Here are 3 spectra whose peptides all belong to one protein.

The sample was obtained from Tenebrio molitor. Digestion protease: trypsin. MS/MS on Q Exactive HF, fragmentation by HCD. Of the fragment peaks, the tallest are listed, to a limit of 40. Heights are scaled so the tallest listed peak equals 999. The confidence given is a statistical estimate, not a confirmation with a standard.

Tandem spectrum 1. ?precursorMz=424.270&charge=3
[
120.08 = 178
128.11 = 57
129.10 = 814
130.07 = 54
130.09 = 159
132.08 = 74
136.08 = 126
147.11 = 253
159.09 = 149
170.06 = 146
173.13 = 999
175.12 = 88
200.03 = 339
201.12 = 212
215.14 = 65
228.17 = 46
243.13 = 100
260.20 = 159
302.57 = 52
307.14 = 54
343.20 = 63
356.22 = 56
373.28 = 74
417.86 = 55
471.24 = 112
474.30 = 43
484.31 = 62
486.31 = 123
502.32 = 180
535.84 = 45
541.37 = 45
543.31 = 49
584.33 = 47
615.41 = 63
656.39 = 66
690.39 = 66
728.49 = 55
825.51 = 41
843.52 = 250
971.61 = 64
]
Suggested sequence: TVVKDLLEILK (almost certain, 99%)
Peak identities:
[
120.08 = 178 (n/a)
128.11 = 57 (n/a)
129.10 = 814 (y1-18)
130.07 = 54 (n/a)
130.09 = 159 (y1-17)
132.08 = 74 (n/a)
136.08 = 126 (n/a)
147.11 = 253 (y1)
159.09 = 149 (n/a)
170.06 = 146 (n/a)
173.13 = 999 (a2)
175.12 = 88 (n/a)
200.03 = 339 (n/a)
201.12 = 212 (b2)
215.14 = 65 (LE-28 internal)
228.17 = 46 (VK internal)
243.13 = 100 (LE internal)
260.20 = 159 (y2)
302.57 = 52 (n/a)
307.14 = 54 (n/a)
343.20 = 63 (VKD internal)
356.22 = 56 (LLE internal)
373.28 = 74 (y3)
417.86 = 55 (n/a)
471.24 = 112 (DLLE internal)
474.30 = 43 (n/a)
484.31 = 62 (y4-18)
486.31 = 123 (y8^2)
502.32 = 180 (y4)
535.84 = 45 (y9^2)
541.37 = 45 (n/a)
543.31 = 49 (b5)
584.33 = 47 (n/a)
615.41 = 63 (y5)
656.39 = 66 (b6)
690.39 = 66 (n/a)
728.49 = 55 (y6)
825.51 = 41 (y7-18)
843.52 = 250 (y7)
971.61 = 64 (y8)
]

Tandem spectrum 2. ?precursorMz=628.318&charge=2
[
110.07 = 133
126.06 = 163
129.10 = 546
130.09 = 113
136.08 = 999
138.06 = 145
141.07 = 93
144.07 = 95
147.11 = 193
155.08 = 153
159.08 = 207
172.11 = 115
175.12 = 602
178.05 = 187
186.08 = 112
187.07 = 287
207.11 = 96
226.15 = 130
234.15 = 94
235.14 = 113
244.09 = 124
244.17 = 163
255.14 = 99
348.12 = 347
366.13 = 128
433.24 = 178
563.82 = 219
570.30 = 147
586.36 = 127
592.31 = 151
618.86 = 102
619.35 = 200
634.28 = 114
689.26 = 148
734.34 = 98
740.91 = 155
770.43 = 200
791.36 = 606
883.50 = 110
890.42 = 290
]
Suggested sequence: GEGELSLHTANK (almost certain, 99%)
Peak identities:
[
110.07 = 133 (imm H)
126.06 = 163 (n/a)
129.10 = 546 (y1-18)
130.09 = 113 (y1-17)
136.08 = 999 (n/a)
138.06 = 145 (n/a)
141.07 = 93 (n/a)
144.07 = 95 (n/a)
147.11 = 193 (y1)
155.08 = 153 (n/a)
159.08 = 207 (a2)
172.11 = 115 (n/a)
175.12 = 602 (n/a)
178.05 = 187 (n/a)
186.08 = 112 (n/a)
187.07 = 287 (b2)
207.11 = 96 (n/a)
226.15 = 130 (n/a)
234.15 = 94 (n/a)
235.14 = 113 (n/a)
244.09 = 124 (b3)
244.17 = 163 (n/a)
255.14 = 99 (n/a)
348.12 = 347 (n/a)
366.13 = 128 (n/a)
433.24 = 178 (y4)
563.82 = 219 (n/a)
570.30 = 147 (y5)
586.36 = 127 (n/a)
592.31 = 151 (n/a)
618.86 = 102 (n/a)
619.35 = 200 (n/a)
634.28 = 114 (n/a)
689.26 = 148 (n/a)
734.34 = 98 (n/a)
740.91 = 155 (n/a)
770.43 = 200 (y7)
791.36 = 606 (n/a)
883.50 = 110 (y8)
890.42 = 290 (n/a)
]

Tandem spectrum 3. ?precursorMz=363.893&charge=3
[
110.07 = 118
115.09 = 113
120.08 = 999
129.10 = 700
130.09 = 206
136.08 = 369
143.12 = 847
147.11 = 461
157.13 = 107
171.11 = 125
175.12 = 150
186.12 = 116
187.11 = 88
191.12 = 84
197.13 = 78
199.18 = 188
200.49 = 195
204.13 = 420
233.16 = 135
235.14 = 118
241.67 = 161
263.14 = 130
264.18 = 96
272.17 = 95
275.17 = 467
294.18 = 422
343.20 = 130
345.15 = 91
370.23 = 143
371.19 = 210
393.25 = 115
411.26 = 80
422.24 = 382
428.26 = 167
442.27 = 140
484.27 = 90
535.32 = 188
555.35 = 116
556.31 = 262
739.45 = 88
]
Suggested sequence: VKDVILFAGK (almost certain, 99%)
Peak identities:
[
110.07 = 118 (n/a)
115.09 = 113 (n/a)
120.08 = 999 (imm F)
129.10 = 700 (y1-18)
130.09 = 206 (y1-17)
136.08 = 369 (n/a)
143.12 = 847 (n/a)
147.11 = 461 (y1)
157.13 = 107 (n/a)
171.11 = 125 (n/a)
175.12 = 150 (n/a)
186.12 = 116 (y2-18)
187.11 = 88 (y2-17)
191.12 = 84 (n/a)
197.13 = 78 (n/a)
199.18 = 188 (n/a)
200.49 = 195 (n/a)
204.13 = 420 (y2)
233.16 = 135 (n/a)
235.14 = 118 (n/a)
241.67 = 161 (n/a)
263.14 = 130 (n/a)
264.18 = 96 (n/a)
272.17 = 95 (n/a)
275.17 = 467 (y3)
294.18 = 422 (n/a)
343.20 = 130 (b3)
345.15 = 91 (n/a)
370.23 = 143 (n/a)
371.19 = 210 (n/a)
393.25 = 115 (n/a)
411.26 = 80 (n/a)
422.24 = 382 (y4)
428.26 = 167 (n/a)
442.27 = 140 (b4)
484.27 = 90 (n/a)
535.32 = 188 (y5)
555.35 = 116 (b5)
556.31 = 262 (n/a)
739.45 = 88 (n/a)
]

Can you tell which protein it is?
Uncharacterized protein (GEV33_010326, A0A8J6LGP4).

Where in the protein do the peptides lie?
TVVKDLLEILK (1139-1149), GEGELSLHTANK (1150-1161), VKDVILFAGK (1427-1436).

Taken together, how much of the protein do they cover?
That is 33 of 1442 residues, so 2%.